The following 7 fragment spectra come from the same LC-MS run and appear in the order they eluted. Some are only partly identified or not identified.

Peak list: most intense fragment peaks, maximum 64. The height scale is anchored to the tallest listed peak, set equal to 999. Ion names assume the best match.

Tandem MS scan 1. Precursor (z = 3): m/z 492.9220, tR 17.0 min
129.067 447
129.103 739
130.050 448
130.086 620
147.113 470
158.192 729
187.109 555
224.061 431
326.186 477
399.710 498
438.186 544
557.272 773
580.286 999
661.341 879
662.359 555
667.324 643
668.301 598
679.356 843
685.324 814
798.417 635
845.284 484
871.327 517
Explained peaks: y1 147.113; y5 557.272; y6 685.324; y7 798.417; y7^2+ 399.710; b6 580.286; b7 679.356; y1-H2O 129.103; y1-NH3 130.086; y6-H2O 667.324; y6-NH3 668.301; b7-H2O 661.341; int. SV 187.109
Possible peptides: {"AIHNGSVLQDGHTK": "90%"}
Error: -2.7 ppm
Protein's organism: Aspergillus oryzae
Precursor neutral mass: 1475.744 Da

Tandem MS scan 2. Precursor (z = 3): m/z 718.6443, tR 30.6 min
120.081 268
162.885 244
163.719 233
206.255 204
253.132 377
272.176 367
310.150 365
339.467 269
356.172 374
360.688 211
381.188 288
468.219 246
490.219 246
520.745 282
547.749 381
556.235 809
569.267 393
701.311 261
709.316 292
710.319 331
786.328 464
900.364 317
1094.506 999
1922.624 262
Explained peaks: y2 253.132; y3 310.150; y4 381.188; y5 468.219; y6 569.267; y8 786.328; y9 900.364; b3 356.172; b6^2+ 360.688; imm F 120.081
Possible peptides: {"AFHVHQFGDNTNGC[+57.0215]TSAGPH": "90%"}
Error: -1.0 ppm
Protein's organism: Aspergillus oryzae
Precursor neutral mass: 2152.911 Da

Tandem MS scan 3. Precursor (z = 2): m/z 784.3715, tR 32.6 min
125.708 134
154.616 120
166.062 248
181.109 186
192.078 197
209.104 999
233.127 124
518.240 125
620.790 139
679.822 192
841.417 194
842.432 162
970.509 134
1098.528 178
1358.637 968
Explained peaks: y7 841.417; y9 1098.528; y11 1358.637; y11^2+ 679.822; b2 209.104; a2 181.109
Possible peptides: {"AHPYEQPSYGVYR as its M+1 isotope": "85%"}
Protein's organism: Aspergillus oryzae
Precursor neutral mass: 1566.728 Da (M+1 peak)

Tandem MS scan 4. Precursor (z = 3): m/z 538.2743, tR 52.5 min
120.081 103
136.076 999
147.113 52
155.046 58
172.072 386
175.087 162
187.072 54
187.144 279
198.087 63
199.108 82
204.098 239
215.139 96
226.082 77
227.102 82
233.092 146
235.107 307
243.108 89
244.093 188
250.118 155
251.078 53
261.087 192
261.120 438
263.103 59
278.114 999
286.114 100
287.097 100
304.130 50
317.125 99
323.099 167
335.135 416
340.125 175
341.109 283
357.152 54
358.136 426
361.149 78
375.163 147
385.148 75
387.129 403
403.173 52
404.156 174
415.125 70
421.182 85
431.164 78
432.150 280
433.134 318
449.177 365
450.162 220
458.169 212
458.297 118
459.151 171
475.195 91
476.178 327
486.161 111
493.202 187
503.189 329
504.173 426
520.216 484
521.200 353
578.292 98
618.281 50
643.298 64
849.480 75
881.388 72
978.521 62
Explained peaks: y7 881.388; y11^2+ 643.298; b2 215.139; a2 187.144; imm F 120.081
Possible peptides: {"TLLGTFVENHDNPR": "30%"}
Precursor neutral mass: 1611.801 Da

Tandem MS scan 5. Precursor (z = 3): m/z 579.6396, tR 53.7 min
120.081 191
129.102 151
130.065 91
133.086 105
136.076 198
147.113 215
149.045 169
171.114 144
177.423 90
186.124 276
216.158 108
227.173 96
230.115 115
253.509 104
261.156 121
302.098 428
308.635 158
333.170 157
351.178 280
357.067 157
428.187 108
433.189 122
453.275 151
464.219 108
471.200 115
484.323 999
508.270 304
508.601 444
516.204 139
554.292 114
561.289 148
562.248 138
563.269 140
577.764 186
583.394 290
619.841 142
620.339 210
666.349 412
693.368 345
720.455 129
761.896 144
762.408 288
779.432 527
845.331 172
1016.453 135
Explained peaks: y4 484.323; y5 583.394; y6 720.455; y9^2+ 453.275; y12^2+ 619.841; y13^2+ 693.368; y14^2+ 761.896; y14^3+ 508.270; b3 351.178; b10 1016.453; b3-H2O 333.170; a2 186.124; imm F 120.081; y14^3+ isotope 508.601; y12^2+ isotope 620.339
Possible peptides: {"NVHFGFEGGAHVPVLR as its M+1 isotope": "90%"}
Protein's organism: Aspergillus oryzae
Precursor neutral mass: 1735.897 Da (M+1 peak)

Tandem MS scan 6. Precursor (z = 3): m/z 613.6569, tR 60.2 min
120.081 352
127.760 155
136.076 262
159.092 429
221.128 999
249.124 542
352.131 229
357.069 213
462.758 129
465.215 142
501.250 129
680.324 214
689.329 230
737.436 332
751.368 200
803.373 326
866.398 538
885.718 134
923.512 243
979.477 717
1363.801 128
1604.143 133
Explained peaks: y6 689.329; y7 803.373; b6 737.436; b7 923.512; imm W 159.092
Possible peptides: {"LRPEQLWINPDC[+57.0215]GLK": "90%"}
Error: -1.1 ppm
Protein's organism: Aspergillus oryzae
Precursor neutral mass: 1837.949 Da

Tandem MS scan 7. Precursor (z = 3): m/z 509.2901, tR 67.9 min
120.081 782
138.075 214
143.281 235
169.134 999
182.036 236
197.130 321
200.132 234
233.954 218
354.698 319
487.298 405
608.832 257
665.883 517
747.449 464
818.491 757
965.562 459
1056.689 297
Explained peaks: y4 487.298; y6 747.449; y7 818.491; y8 965.562; y11^2+ 608.832; b2 197.130; b7^2+ 354.698; a2 169.134; imm F 120.081
Possible peptides: {"PVIGGHFAFLALQR": "90%"}
Error: -5.3 ppm
Protein's organism: Aspergillus oryzae
Precursor neutral mass: 1524.848 Da

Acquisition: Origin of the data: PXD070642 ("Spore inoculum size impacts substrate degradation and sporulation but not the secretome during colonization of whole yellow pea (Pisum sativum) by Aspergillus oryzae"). Species listed for the study: Lathyrus oleraceus and Aspergillus oryzae RIB40. The study asks how spore inoculum size affects solid-state fermentation of whole yellow pea by Aspergillus oryzae, grown for 7 days. Aqueous extracts of colonized peas from different inoculum sizes were compared by secretome proteomics, alongside enzyme assays, colonization, biomass loss and sporulation. Aqueous extracts of colonized peas; SDC lysis, TCEP/CAA reduction-alkylation, Lys-C/trypsin digestion, C18 cleanup; nanoLC C18 85 min gradient, Orbitrap Exploris 480 DDA HCD, technical triplicates. Experimental condition: material: aqueous extract of colonized pea; time: 7 days; medium: whole yellow pea (solid-state fermentation). Digestion of the proteins employed trypsin. Instrument = Orbitrap Exploris 480.